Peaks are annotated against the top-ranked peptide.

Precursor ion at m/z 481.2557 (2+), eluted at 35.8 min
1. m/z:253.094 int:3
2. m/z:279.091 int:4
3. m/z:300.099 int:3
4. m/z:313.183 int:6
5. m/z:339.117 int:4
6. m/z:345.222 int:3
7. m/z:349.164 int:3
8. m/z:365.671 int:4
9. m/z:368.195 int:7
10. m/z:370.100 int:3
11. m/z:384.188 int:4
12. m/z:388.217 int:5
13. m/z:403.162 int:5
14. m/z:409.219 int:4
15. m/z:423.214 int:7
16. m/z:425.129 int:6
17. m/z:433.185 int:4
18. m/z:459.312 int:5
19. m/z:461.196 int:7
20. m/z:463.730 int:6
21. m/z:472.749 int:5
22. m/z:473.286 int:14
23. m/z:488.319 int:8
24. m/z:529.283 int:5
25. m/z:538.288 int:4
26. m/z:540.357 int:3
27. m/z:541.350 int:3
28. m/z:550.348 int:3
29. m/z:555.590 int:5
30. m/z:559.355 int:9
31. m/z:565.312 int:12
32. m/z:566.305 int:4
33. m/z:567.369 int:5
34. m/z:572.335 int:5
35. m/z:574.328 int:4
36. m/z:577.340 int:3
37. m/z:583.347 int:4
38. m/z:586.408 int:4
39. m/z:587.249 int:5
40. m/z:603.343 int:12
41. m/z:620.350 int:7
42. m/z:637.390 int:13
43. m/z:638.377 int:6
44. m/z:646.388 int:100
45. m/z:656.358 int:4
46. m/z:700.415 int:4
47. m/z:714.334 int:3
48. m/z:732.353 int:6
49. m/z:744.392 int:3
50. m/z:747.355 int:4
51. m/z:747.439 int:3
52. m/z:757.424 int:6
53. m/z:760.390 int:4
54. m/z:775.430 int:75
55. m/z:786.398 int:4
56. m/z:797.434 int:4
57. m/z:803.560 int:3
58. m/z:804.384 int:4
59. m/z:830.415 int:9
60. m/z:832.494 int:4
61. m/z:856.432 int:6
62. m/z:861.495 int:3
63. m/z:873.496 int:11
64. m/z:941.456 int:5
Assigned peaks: 388.217 [y7++], 403.162 [b3], 472.749 [precursor-NH3++], 488.319 [y4], 541.350 [y5-H2O], 559.355 [y5], 646.388 [y6], 757.424 [y7-H2O], 775.430 [y7]
Rank 1: WESASLLR, very likely, 95%
Elemental formula: C43H68N12O13
Calculated monoisotopic mass: 960.5029 Da
Explained intensity: 43%
Observed mass: 960.497 Da
Specificity: one end was not made by the enzyme
Residues whose order the peaks leave open: S5-R8

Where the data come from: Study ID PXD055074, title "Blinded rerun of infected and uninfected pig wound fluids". Derived from Sus scrofa domesticus. Digestion enzyme: trypsin. Spectrometer: timsTOF HT.